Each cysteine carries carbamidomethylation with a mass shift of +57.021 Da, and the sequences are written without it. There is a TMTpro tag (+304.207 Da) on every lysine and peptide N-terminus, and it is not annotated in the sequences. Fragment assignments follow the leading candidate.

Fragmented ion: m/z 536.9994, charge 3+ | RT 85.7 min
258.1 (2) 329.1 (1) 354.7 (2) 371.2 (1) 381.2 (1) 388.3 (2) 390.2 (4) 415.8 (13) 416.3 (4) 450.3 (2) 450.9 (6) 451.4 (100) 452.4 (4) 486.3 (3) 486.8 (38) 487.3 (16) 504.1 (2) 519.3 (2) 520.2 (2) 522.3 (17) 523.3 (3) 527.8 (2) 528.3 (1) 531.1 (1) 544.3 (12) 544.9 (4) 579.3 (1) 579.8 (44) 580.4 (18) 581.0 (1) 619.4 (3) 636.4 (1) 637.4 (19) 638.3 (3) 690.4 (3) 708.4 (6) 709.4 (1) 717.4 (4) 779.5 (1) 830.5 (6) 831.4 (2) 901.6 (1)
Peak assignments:
522.3	y(2)
637.4	y(3)
708.4	y(4)
779.5	y(5)
717.4	b(4)
830.5	b(5)
415.8	b(5)^2
901.6	b(6)
486.8	b(7)^2
544.3	b(8)^2
579.8	b(9)^2
619.4	y(3)-18
690.4	y(4)-18
451.4	y(1) or b(6)^2
523.3	y(2) 13C
638.3	y(3) 13C
709.4	y(4) 13C
831.4	b(5) 13C
Matches: {"LGELLAADAK": "99%"}
Mods: only the fixed ones
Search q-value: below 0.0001
Residues the ladder does not order: L1-L4

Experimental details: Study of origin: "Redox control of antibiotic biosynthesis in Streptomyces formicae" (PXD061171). The sample was sourced from Streptomyces formicae. Recorded for this sample: material: whole-cell biomass; medium: SFM agar; time: 5 days growth. Proteolytic enzyme: trypsin. Instrument: Orbitrap Eclipse, CID. Fragment tolerance: 0.5 m/z.